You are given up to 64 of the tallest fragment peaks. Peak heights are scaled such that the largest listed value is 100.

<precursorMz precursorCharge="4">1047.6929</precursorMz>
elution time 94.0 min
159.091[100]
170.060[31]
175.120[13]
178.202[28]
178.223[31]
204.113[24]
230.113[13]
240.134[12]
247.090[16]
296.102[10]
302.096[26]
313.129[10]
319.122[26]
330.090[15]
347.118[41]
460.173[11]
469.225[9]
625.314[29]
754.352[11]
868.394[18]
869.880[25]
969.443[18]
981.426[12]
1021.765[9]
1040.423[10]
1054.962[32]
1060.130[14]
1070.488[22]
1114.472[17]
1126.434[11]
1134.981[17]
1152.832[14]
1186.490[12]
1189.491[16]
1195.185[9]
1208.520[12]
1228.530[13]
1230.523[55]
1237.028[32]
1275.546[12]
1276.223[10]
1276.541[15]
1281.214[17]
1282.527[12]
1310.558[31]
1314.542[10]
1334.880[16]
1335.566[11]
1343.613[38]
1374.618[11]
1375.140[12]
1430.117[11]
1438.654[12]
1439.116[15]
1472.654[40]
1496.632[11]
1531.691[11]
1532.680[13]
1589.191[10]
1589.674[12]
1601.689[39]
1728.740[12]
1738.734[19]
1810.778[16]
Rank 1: WC[Carbamidomethyl]GTTQNYDADQKFGFC[Carbamidomethyl]PMAAHEEIC[Carbamidomethyl]TTNEGVMYR
ID confidence: 99%
Mods: carbamidomethylation on C2, carbamidomethylation on C17 and carbamidomethylation on C26 | Precursor error: +1.2 ppm | Bonds covered: 23 of 34 | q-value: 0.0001 | From protein: Fibronectin (FN1, G7N8U7)
Peak assignments:
y(1) +R 175.120
y(3) +MY 469.225
y(5) +GV 625.314
y(6) +E 754.352
y(7) +N 868.394
y(8) +T 969.443
y(9) +T 1070.488
y(10) +C[Carbamidomethyl] 1230.523
y(11) +I 1343.613
y(12) +E 1472.654
y(13) +E 1601.689
y(14) +H 1738.734
y(14)^2 869.880
y(18)^2 1054.962
y(19)^2 +C[Carbamidomethyl] 1134.981
y(20)^2 +F 1208.520
y(21)^2 +G 1237.028
y(22)^2 +F 1310.558
y(23)^2 +K 1374.618
y(24)^2 +Q 1438.654
y(26)^2 +AD 1531.691
y(27)^2 +D 1589.191
y(31)^3 1228.530
y(33)^3 +GT 1281.214
b(2) +WC[Carbamidomethyl] 347.118
b(9) 1126.434
b(17)^2 1040.423
y(24)-NH3^2 1430.117
a(2) 319.122
TQ internal 230.113
DAD internal 302.096
C[Carbamidomethyl]PMA internal 460.173
Imm-W 159.091

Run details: The sample material stems from Macaca mulatta. Experimental condition: material: depleted plasma; health: cortical injury of primary motor cortex; time: 14 days after injury (before second infusion). The protease used was trypsin. Which instrument and fragmentation? Orbitrap Fusion Lumos and HCD.